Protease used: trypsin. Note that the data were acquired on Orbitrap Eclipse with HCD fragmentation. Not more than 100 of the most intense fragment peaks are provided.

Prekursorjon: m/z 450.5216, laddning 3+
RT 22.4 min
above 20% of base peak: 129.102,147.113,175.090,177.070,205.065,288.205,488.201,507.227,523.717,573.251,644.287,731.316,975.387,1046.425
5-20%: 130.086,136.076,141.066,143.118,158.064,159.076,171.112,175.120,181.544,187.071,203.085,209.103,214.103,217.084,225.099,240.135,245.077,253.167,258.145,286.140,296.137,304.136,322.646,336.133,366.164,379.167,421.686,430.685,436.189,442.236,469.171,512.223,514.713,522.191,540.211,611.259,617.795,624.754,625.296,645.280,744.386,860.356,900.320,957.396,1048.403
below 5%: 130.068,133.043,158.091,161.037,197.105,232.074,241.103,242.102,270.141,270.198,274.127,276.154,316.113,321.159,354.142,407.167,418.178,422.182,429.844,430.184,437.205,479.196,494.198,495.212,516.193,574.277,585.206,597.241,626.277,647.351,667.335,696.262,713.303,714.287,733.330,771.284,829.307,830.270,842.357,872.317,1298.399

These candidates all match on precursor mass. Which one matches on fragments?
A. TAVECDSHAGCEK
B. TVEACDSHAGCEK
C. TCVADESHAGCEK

The answer is C, TCVADESHAGCEK. Matched b and y ion counts: 10 for A, 10 for B and 19 for C.

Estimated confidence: 0.99
Ion assignments:
  147.11 y1 +K
  276.15 y2 +E
  379.17 y3 +C
  436.19 y4 +G
  507.23 y5 +A
  644.29 y6 +H
  322.65 y6^2
  731.32 y7 +S
  366.16 y7^2
  860.36 y8 +E
  430.69 y8^2
  975.39 y9 +D
  488.20 y9^2
  1046.43 y10 +A
  523.72 y10^2
  573.25 y11^2 +V
  624.75 y12^2 +C
  205.07 b2 +TC
  304.14 b3 +V
  129.10 y1-H2O
  130.09 y1-NH3
  258.15 y2-H2O
  130.07 y2-NH3^2
  418.18 y4-H2O
  626.28 y6-H2O
  713.30 y7-H2O
  714.29 y7-NH3
  842.36 y8-H2O
  479.20 y9-H2O^2
  514.71 y10-H2O^2
  177.07 a2
  133.04 internal GC-CO
  143.12 internal VA-CO
  159.08 internal AD-CO
  161.04 internal GC
  171.11 internal VA
  175.09 internal CV-CO
  187.07 internal AD
  197.11 internal SH-CO
  203.09 internal CV
  209.10 internal HA
  217.08 internal ES
  225.10 internal SH
  232.07 internal AGC
  245.08 internal DE
  286.14 internal VAD
  296.14 internal SHA
  316.11 internal ADE
  336.13 internal ESH-H2O
  354.14 internal ESH
  469.17 internal DESH